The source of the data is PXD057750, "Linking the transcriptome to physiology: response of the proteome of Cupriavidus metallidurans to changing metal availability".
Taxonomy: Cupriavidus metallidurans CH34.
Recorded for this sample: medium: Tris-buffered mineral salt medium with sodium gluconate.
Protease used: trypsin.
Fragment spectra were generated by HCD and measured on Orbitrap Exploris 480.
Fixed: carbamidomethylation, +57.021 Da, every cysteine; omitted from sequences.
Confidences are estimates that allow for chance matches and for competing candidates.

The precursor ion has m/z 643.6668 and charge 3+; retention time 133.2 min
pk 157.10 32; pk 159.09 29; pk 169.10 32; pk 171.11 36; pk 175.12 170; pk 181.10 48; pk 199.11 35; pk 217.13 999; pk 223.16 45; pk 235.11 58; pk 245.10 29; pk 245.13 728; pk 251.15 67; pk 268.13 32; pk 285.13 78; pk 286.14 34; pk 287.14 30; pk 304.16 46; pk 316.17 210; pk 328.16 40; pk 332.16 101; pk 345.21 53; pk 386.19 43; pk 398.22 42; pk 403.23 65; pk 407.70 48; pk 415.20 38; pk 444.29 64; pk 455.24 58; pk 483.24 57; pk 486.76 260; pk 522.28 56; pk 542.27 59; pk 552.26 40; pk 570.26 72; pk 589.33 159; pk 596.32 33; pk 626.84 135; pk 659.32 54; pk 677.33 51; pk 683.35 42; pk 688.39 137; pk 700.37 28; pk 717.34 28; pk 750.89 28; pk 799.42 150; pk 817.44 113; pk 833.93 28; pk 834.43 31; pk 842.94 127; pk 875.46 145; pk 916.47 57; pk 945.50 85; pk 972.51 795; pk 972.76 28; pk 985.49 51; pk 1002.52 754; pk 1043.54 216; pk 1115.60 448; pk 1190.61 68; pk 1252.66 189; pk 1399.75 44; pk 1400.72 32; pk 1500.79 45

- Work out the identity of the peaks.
  175.12 y1 +R | 304.16 y2 +E | 403.23 y3 +V | 589.33 y5 +SV | 688.39 y6 +V | 817.44 y7 +E | 945.50 y8 +Q | 1002.52 y9 +G | 1115.60 y10 +L | 1252.66 y11 +H | 626.84 y11++ | 700.37 y12++ +F | 1500.79 y13 +T | 750.89 y13++ | 799.42 y14++ +P | 842.94 y15++ +S | 916.47 y16++ +F | 245.13 b2 +PF | 332.16 b3 +S | 677.33 b6 +PTF | 407.70 b7++ +H | 287.14 y2-NH3 | 985.49 y9-NH3 | 833.93 y15-H2O++ | 834.43 y15-NH3++ | 659.32 b6-H2O | 455.24 b8-H2O++ | 217.13 a2 | 171.11 int LG | 181.10 int PT-H2O | 199.11 int PT | 223.16 int HL-CO | 235.11 int FS | 251.15 int HL | 268.13 int SPT-H2O | 285.13 int FH | 286.14 int SPT | 398.22 int FHL | 483.24 int PTFH | 596.32 int PTFHL

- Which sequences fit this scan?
  PFSPTFHLGQEVSVVER, probability 99%

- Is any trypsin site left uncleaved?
  None were missed.

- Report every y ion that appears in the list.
  y1, y2, y3, y5, y6, y7, y8, y9, y10, y11, y12, y13, y14, y15 and y16.

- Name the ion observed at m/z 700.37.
  The ion y12++ gives the peak at m/z 700.37; it corresponds to the last 12 residues (FHLGQEVSVVER), charge 2+.